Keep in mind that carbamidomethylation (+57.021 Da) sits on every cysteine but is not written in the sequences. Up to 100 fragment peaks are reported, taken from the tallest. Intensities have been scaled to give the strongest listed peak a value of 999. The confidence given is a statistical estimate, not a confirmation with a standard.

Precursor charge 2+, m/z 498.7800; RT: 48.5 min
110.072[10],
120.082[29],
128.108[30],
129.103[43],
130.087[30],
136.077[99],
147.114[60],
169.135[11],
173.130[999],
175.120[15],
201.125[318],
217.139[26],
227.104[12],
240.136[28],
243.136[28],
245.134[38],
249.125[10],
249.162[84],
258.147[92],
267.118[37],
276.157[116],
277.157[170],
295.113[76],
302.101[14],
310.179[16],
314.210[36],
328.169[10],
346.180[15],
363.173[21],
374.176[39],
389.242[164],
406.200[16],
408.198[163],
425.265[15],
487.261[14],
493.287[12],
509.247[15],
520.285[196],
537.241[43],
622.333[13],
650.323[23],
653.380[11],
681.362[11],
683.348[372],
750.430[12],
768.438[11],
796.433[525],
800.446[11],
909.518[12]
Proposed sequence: SLLYMLEK
Estimated probability: 99%
Mods: none; Source protein: Neuroglobin (NGB, Q9NPG2); Position in protein: 112-119; Species: Homo sapiens
Ions assigned: 173.130: a2 | 796.433: y6 | 683.348: y5 | 201.125: b2 | 520.285: y4 | 277.157: internal-LY | 389.242: y3 | 408.198: internal-LYM | 276.157: y2 | 136.077: imm. Y | 258.147: y2-H2O | 249.162: internal-LY-CO | 295.113: internal-YM | 147.114: y1 | 537.241: internal-YMLE | 129.103: y1-H2O | 374.176: internal-MLE | 245.134: internal-ML | 267.118: internal-YM-CO | 314.210: b3 | 130.087: y1-NH3 | 243.136: internal-LE | 217.139: internal-ML-CO | 909.518: y7

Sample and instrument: The sample was sourced from Homo sapiens. Method used for fragmentation: HCD.